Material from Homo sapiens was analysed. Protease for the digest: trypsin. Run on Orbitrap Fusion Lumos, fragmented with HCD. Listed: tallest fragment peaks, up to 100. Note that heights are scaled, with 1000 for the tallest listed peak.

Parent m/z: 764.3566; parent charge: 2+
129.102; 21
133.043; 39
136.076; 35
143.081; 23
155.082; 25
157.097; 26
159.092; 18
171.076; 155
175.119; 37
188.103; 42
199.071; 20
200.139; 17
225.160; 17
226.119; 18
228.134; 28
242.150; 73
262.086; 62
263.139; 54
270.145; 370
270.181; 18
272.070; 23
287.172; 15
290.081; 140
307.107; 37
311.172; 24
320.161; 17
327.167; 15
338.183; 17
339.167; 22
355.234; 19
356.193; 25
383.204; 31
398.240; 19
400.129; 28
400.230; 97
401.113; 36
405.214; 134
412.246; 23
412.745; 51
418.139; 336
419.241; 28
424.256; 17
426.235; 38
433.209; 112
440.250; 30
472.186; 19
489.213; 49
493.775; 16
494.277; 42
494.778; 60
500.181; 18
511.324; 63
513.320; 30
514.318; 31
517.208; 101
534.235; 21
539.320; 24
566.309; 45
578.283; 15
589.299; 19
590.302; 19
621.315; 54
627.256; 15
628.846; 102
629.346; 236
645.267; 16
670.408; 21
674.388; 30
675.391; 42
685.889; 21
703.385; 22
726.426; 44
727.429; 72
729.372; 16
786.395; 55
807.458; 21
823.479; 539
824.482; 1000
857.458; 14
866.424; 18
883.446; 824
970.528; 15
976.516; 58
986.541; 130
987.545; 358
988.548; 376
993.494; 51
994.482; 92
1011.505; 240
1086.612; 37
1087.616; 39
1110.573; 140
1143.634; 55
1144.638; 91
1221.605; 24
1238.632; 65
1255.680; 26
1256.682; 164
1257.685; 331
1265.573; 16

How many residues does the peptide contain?
12 amino acid residues.

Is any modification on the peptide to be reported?
Yes, modified as follows: carbamidomethylation on C1.

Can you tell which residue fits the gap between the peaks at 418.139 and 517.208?
Gap of 99.069 observed, consistent with residue mass 99.068 for valine (V).

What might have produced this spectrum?
C(cam)EQVQPGYFRPF 99%

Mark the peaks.
133.043 a1, 136.076 immonium Y, 262.086 a2, 263.139 y2, 272.070 b2-H2O, 290.081 b2, 356.193 internal QVQ, 400.129 b3-H2O, 401.113 b3-NH3, 418.139 b3, 419.241 y3, 489.213 a4, 500.181 b4-NH3, 517.208 b4, 566.309 y4, 621.315 internal PGYFR, 627.256 b5-H2O, 645.267 b5, 729.372 y5, 786.395 y6, 866.424 y7-NH3, 883.446 y7, 994.482 y8-NH3, 1011.505 y8, 1110.573 y9, 1221.605 y10-NH3, 1238.632 y10, 1265.573 b10